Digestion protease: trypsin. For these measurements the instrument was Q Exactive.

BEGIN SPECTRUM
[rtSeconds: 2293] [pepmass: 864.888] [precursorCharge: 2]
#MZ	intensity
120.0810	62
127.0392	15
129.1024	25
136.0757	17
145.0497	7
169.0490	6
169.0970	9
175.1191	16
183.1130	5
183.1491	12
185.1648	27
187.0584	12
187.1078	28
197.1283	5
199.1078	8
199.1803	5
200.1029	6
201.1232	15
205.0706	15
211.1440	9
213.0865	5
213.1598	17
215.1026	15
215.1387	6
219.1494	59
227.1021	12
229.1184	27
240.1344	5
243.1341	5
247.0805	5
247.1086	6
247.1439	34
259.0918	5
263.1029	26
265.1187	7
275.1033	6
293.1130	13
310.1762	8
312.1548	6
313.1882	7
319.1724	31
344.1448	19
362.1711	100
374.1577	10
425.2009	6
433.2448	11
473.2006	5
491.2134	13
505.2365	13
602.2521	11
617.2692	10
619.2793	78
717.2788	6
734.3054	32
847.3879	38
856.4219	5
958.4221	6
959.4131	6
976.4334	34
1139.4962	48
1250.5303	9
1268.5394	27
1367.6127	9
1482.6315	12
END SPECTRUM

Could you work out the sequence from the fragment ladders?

The precursor is at m/z 864.888, its charge is 2+, and its neutral mass is 1727.761 Da.

Stepping through the y ions from the C-terminus, beginning from water plus a proton (19.018):
y1 175.1191: +156.1013 = R
y3 319.1724: +144.0533 = maybe G + S; order not shown
y(n) 505.2365: +186.0641 = maybe W, or A + D, or E + G; order not shown
y(n) 619.2793: +114.0428 = N
y(n) 734.3054: +115.0261 = D
y(n) 847.3879: +113.0825 = L/I
y(n) 976.4334: +129.0455 = E
y(n) 1139.4962: +163.0628 = Y
y(n) 1268.5394: +129.0432 = E
y(n) 1367.6127: +99.0733 = V
y(n) 1482.6315: +115.0188 = D
Interval from the last y ion to the full peptide (MH+): 246.14 = maybe F + V; order not shown

In the b series, reading runs from the N-terminus and begins at a proton (1.007):
b2 247.1439: +246.1366 = maybe F + V; order not shown
b3 362.1711: +115.0272 = D

What the steps support is [246.1366 Da]DVEYELDN[186.0641 Da][144.0533 Da]R; they leave the rest open. Any L could be I.

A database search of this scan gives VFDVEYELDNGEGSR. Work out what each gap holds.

The gap of 246.1366 is VF, calculated 246.137.
The gap of 186.0641 is GE, calculated 186.064.
The gap of 144.0533 is GS, calculated 144.053.
Whole peptide: calculated 1727.764 Da, measured 1727.761.

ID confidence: 99%
Peak labels:
ion	m/z
imm F	120.0810
imm Y	136.0757
y1	175.1191
int DV-CO	187.1078
int VE-CO	201.1232
int DV	215.1026
int EL-CO	215.1387
a2	219.1494
int VE	229.1184
int EL	243.1341
b2	247.1439
int FD	263.1029
int EY-CO	265.1187
int EY-H2O	275.1033
int EY	293.1130
y3	319.1724
int DVE	344.1448
b3	362.1711
int FDVE	491.2134
y5	505.2365
y6-NH3	602.2521
y6	619.2793
y7-NH3	717.2788
y7	734.3054
y8	847.3879
y9-H2O	958.4221
y9-NH3	959.4131
y9	976.4334
y10	1139.4962
y11-H2O	1250.5303
y11	1268.5394
y12	1367.6127
y13	1482.6315